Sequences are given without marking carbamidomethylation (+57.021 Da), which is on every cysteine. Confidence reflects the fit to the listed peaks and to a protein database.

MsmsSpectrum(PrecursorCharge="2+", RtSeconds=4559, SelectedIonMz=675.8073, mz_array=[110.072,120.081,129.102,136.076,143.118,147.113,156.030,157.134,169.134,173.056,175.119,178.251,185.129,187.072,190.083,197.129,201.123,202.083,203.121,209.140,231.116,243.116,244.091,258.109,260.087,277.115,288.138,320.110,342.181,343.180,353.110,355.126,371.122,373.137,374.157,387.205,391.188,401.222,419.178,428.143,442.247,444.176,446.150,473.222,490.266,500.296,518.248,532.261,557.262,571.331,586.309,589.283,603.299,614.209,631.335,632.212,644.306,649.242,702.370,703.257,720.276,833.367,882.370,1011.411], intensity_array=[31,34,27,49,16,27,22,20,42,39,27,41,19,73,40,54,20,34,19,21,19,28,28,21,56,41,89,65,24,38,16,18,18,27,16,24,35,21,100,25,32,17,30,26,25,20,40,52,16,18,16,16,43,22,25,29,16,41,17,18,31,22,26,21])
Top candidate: VGMMVLAGEGESNG
Confidence: firm, 99%
Chemical formula: C54H91N15O21S2 | Monoisotopic mass: 1349.5955 Da | Mass error: +3.3 ppm | Matched intensity: 40% | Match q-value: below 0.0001 | Precursor neutral mass: 1349.600 Da
Explained peaks: 190.083 y2 | 277.115 y3 | 649.242 y7 | 720.276 y8 | 833.367 y9 | 288.138 b3 | 419.178 b4 | 518.248 b5 | 631.335 b6 | 702.370 b7 | 173.056 y2-NH3 | 260.087 y3-NH3 | 446.150 y5-NH3 | 632.212 y7-NH3 | 703.257 y8-NH3 | 129.102 a2 | 244.091 GEG internal | 258.109 AGE internal | 320.110 GMM internal | 373.137 GEGE internal

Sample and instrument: Origin (species): Moorella thermoacetica ATCC 39073. The sample: strain: ATCC 39073. Cleavage enzyme: trypsin. Acquisition: HCD on Orbitrap Fusion Lumos.